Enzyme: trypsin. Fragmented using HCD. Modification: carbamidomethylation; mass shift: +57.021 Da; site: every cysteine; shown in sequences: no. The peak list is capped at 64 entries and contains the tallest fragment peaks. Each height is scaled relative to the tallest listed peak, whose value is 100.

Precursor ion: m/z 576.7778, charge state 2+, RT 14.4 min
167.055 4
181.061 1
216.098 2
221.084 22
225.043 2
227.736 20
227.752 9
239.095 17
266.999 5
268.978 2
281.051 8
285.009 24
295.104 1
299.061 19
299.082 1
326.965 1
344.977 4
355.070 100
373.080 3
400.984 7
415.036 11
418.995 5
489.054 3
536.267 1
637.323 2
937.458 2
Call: SQNSSISGTSGK
Reliability: low, 60%
Marked peaks: 536.267 -> y6+ | 937.458 -> y10+ | 216.098 -> b2+ +SQ